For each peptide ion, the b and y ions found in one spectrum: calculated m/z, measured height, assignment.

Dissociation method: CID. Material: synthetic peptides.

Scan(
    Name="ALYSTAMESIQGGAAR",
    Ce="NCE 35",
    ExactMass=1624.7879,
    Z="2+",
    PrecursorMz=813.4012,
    mass_to_charge=np.array([246.156, 317.193, 348.192, 374.215, 431.236, 435.224, 444.730, 536.271, 545.769, 559.295, 596.293, 607.309, 639.809, 672.379, 721.341, 738.349, 759.411, 777.883, 867.392, 888.453, 954.424, 1019.494, 1067.508, 1090.531, 1191.579, 1195.566, 1252.588, 1278.611, 1309.609, 1380.646, 1441.674, 1451.683]),
    relInt=np.array([8, 10, 3, 19, 100, 4, 3, 4, 1, 80, 2, 22, 3, 41, 38, 18, 84, 3, 31, 63, 19, 75, 18, 39, 15, 42, 14, 12, 9, 18, 2, 9]),
    ann=["y2", "y3", "b3", "y4", "y5", "b4", "y9^2", "b5", "y11^2", "y6", "y12^2", "b6", "y13^2", "y7", "y14^2", "b7", "y8", "y15^2", "b8", "y9", "b9", "y10", "b10", "y11", "y12", "b11", "b12", "y13", "b13", "b14", "y14", "b15"]
)

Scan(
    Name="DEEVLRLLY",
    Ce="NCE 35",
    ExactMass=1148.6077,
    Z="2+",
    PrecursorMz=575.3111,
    mass_to_charge=np.array([182.081, 245.077, 295.165, 371.690, 374.119, 408.249, 428.232, 453.276, 473.188, 484.774, 564.350, 586.272, 677.434, 742.373, 776.503, 855.457, 905.545, 968.541]),
    relInt=np.array([23, 9, 11, 4, 12, 8, 24, 2, 18, 98, 18, 5, 30, 22, 11, 48, 11, 100]),
    ann=["y1", "b2", "y2", "b6^2", "b3", "y3", "b7^2", "y7^2", "b4", "b8^2", "y4", "b5", "y5", "b6", "y6", "b7", "y7", "b8"]
)

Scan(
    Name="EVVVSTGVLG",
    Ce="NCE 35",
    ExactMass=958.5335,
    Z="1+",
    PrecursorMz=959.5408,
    mass_to_charge=np.array([345.213, 427.255, 446.261, 514.287, 533.293, 615.335, 632.361, 672.356, 731.430, 771.425, 830.498, 884.509]),
    relInt=np.array([2, 3, 3, 2, 8, 2, 6, 18, 3, 74, 1, 100]),
    ann=["y4", "b4", "y5", "b5", "y6", "b6", "y7", "b7", "y8", "b8", "y9", "b9"]
)

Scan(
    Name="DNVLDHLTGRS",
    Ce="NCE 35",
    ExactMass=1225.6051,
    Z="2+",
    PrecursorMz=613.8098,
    mass_to_charge=np.array([230.077, 319.172, 329.146, 335.685, 393.199, 420.220, 442.230, 449.741, 454.727, 499.275, 533.304, 556.296, 557.257, 561.289, 670.363, 694.315, 785.390, 807.400, 898.474, 908.447, 965.469]),
    relInt=np.array([71, 23, 62, 28, 9, 73, 13, 29, 6, 37, 35, 69, 26, 83, 82, 14, 100, 55, 67, 8, 15]),
    ann=["b2", "y3", "b3", "y6^2", "y7^2", "y4", "b4", "y8^2", "b8^2", "y9^2", "y5", "y10^2", "b5", "b10^2", "y6", "b6", "y7", "b7", "y8", "b8", "b9"]
)

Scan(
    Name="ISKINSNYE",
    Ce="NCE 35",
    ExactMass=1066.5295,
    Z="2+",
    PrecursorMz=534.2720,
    mass_to_charge=np.array([201.123, 278.676, 311.124, 322.192, 329.218, 379.214, 425.167, 434.214, 442.302, 460.745, 477.730, 512.199, 556.345, 626.242, 643.377, 739.326, 757.420, 867.421, 920.484, 954.453]),
    relInt=np.array([23, 2, 100, 4, 20, 6, 18, 5, 54, 48, 4, 74, 65, 45, 20, 32, 56, 68, 90, 44]),
    ann=["b2", "b5^2", "y2", "b6^2", "b3", "b7^2", "y3", "y7^2", "b4", "b8^2", "y8^2", "y4", "b5", "y5", "b6", "y6", "b7", "y7", "b8", "y8"]
)

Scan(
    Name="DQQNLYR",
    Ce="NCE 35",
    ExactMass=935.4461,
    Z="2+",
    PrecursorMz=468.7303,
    mass_to_charge=np.array([175.119, 244.093, 283.158, 338.182, 347.188, 372.151, 411.217, 451.266, 486.194, 565.309, 599.278, 693.368, 762.342]),
    relInt=np.array([18, 29, 1, 49, 12, 12, 24, 100, 8, 47, 18, 70, 6]),
    ann=["y1", "b2", "y4^2", "y2", "y5^2", "b3", "y6^2", "y3", "b4", "y4", "b5", "y5", "b6"]
)

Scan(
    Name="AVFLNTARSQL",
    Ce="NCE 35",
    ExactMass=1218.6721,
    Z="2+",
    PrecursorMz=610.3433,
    mass_to_charge=np.array([260.160, 318.181, 347.193, 395.214, 431.265, 437.251, 451.756, 480.767, 503.294, 525.291, 544.796, 545.308, 574.331, 646.356, 675.378, 717.393, 789.421, 873.494, 902.505, 960.526, 1049.574, 1088.585]),
    relInt=np.array([4, 14, 14, 1, 14, 14, 2, 14, 36, 42, 100, 52, 28, 8, 15, 7, 26, 51, 11, 10, 8, 4]),
    ann=["y2", "b3", "y3", "y7^2", "b4", "b8^2", "y8^2", "b9^2", "y4", "y9^2", "b10^2", "b5", "y5", "b6", "y6", "b7", "y7", "b8", "y8", "b9", "y9", "b10"]
)

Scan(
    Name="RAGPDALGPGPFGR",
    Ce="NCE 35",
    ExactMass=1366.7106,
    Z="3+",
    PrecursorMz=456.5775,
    mass_to_charge=np.array([238.634, 267.145, 285.167, 315.672, 341.188, 344.182, 369.698, 400.724, 418.225, 436.243, 446.735, 476.262, 497.247, 533.283, 542.283, 568.284, 570.793, 597.307, 630.336, 681.368, 687.357, 738.389]),
    relInt=np.array([3, 1, 1, 100, 22, 41, 73, 4, 4, 1, 21, 12, 1, 4, 2, 12, 1, 1, 43, 21, 15, 34]),
    ann=["y4^2", "y5^2", "b3", "y6^2", "b7^2", "y7^2", "b8^2", "y8^2", "b9^2", "y9^2", "b10^2", "y4", "b5", "y5", "y11^2", "b6", "y12^2", "b13^2", "y6", "b7", "y7", "b8"]
)